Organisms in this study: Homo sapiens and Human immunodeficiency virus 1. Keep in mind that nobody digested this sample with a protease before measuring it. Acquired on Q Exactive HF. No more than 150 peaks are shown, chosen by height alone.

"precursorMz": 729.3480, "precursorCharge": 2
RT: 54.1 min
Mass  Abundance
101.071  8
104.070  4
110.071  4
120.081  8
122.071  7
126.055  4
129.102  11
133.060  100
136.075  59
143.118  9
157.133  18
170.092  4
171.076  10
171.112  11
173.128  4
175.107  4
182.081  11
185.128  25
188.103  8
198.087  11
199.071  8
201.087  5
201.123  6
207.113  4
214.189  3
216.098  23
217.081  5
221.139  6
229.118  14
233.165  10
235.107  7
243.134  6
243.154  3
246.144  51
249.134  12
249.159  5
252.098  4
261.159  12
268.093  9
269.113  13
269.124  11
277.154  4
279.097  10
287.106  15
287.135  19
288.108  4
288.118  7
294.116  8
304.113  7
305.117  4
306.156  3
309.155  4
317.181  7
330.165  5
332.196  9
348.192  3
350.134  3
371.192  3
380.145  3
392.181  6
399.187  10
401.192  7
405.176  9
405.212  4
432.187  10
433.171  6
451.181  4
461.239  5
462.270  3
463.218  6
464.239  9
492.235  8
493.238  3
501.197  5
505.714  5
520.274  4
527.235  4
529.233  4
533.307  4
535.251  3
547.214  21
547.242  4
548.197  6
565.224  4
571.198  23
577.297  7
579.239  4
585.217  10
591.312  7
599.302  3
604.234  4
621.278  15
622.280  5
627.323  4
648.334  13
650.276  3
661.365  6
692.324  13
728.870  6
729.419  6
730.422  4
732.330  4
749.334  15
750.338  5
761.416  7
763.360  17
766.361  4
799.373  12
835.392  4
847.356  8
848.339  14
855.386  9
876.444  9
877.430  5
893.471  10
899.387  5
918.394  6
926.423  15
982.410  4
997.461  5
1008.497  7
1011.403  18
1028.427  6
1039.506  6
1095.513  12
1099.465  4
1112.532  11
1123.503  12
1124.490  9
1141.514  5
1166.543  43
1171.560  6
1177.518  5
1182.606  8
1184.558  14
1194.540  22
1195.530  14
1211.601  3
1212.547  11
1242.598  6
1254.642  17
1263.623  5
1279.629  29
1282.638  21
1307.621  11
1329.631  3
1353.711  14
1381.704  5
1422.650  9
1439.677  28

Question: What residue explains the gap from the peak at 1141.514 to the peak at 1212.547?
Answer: Gap of 71.033 observed, consistent with residue mass 71.037 for alanine (A).

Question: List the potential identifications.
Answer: QSAYDGKDYIALN
Confidence: 99%

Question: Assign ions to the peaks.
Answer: 101.07 a1+; 133.06 y1+; 136.08 imm(Y); 157.13 internal IA-CO; 185.13 internal IA; 188.10 a2+; 198.09 b2-H2O+; 199.07 b2-NH3+; 207.11 internal AY-CO; 216.10 b2+; 229.12 y2-NH3+; 235.11 internal AY; 246.14 y2+; 249.16 internal YI-CO; 269.12 b3-H2O+; 277.15 internal YI; 279.10 internal YD; 287.14 b3+; 317.18 y3+; 348.19 internal YIA; 350.13 internal AYD; 392.18 internal DYI; 432.19 b4-H2O+; 433.17 b4-NH3+; 463.22 internal DYIA; 505.71 b9-H2O++; 520.27 internal KDYI; 547.21 b5-H2O+; 548.20 b5-NH3+; 565.22 b5+; 604.23 b6-H2O+; 732.33 b7-H2O+; 847.36 b8-H2O+; 848.34 b8-NH3+; 876.44 y8-NH3+; 893.47 y8+; 1008.50 y9+; 1011.40 b9-NH3+; 1028.43 b9+; 1123.50 b10-H2O+; 1124.49 b10-NH3+; 1141.51 b10+; 1171.56 y10+; 1184.56 a11+; 1194.54 b11-H2O+; 1212.55 b11+; 1242.60 y11+; 1307.62 b12-H2O+; 1329.63 y12+

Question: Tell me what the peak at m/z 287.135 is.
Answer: m/z: 287.135 | Ion: b3+ | Description: the first 3 residues (QSA), charge 1+